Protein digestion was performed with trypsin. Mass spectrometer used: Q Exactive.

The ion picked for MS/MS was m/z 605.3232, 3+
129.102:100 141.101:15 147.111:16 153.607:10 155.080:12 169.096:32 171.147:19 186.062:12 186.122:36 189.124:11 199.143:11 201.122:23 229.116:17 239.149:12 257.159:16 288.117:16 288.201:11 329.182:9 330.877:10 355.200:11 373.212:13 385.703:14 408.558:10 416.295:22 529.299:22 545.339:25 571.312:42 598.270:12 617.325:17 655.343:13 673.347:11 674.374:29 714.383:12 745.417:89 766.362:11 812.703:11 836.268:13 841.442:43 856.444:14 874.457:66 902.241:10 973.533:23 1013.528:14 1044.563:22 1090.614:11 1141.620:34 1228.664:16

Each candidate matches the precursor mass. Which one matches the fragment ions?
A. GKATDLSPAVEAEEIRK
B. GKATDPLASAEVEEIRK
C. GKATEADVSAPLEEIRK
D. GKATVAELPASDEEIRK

GKATDLSPAVEAEEIRK (A). Matched b and y ions by option: 17 for A, 8 for B, 6 for C and 7 for D.

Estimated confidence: confident
Peak labels: 129.102 [y1-H2O]; 745.417 [y6]; 874.457 [y7]; 841.442 [b9]; 571.312 [y10²⁺]; 186.122 [b2]; 1141.620 [y10]; 169.096 [b2-NH3]; 674.374 [y5]; 545.339 [y4]; 973.533 [y8]; 201.122 [LS internal]; 416.295 [y3]; 1044.563 [y9]; 229.116 [DL internal]; 147.111 [y1]; 257.159 [b3]; 1228.664 [y11]; 288.117 [ATD internal]; 856.444 [y7-H2O]; 385.703 [b8²⁺]; 373.212 [y6²⁺]; 655.343 [b7-H2O]; 239.149 [b3-H2O]; 673.347 [b7]; 329.182 [y5-NH3²⁺]